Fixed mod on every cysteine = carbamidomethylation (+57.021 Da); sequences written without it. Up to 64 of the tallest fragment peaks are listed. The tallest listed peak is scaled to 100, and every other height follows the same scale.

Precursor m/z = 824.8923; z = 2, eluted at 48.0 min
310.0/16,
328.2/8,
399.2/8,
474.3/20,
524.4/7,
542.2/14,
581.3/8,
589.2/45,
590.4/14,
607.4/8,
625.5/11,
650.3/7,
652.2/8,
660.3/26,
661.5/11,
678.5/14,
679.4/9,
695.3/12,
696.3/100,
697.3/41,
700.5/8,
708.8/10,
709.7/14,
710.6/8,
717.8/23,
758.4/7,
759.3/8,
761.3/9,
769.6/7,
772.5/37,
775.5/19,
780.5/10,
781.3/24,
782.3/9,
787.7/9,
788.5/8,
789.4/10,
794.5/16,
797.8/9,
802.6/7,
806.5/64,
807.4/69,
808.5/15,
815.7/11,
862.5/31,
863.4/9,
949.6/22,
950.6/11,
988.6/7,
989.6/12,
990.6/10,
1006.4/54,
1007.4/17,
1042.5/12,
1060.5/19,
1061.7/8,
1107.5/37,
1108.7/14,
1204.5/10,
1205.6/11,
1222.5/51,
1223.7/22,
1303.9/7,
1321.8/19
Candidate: ITIVDTGSSDAN(+0.98)GGANR
Match probability: 95%
PTMs: deamidation on N12; Molecular formula: C65H109N21O29; Calculated mass: 1647.7700 Da; Explained intensity: 48%; From protein: Flotillin (HNR31_003644, A0A7V9ZA20); Species: Thermaerobacillus caldiproteolyticus; Precursor neutral mass: 1647.770 Da; Residues the ladder does not order: I1-T2, G13-R17
Fragment matches: 474.3 y5+, 589.2 y6+, 660.3 y7+, 775.5 y8+, 862.5 y9+, 949.6 y10+, 1006.4 y11+, 1107.5 y12+, 1222.5 y13+, 1321.8 y14+, 717.8 y15++, 328.2 b3+, 542.2 b5+, 700.5 b7+, 989.6 b10+, 1060.5 b11+, 758.4 y8-NH3+, 988.6 y11-H2O+, 1205.6 y13-NH3+, 524.4 b5-H2O+, 625.5 b6-H2O+, 769.6 b8-H2O+, 1042.5 b11-H2O+, 399.2 y4-H2O+ or a4+, 590.4 y6+ isotope, 661.5 y7+ isotope, 863.4 y9+ isotope, 950.6 y10+ isotope, 1007.4 y11+ isotope, 1223.7 y13+ isotope

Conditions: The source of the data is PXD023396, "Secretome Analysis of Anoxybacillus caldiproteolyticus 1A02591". Source organism: Thermaerobacillus caldiproteolyticus. Experimental condition: strain: 1A02591; material: culture supernatant (secretome); medium: casein medium (0.3% casein, 0.2% yeast extract, artificial seawater, pH 7.5); time: 12 h growth at 55°C; extract: TCA/acetone precipitated proteins, trypsin digest; genome: JAEILW000000000. The peptides come from proteins digested with trypsin. Instrument and fragmentation method: LTQ Orbitrap Elite, CID. Fragment m/z values are accurate only to about 0.5.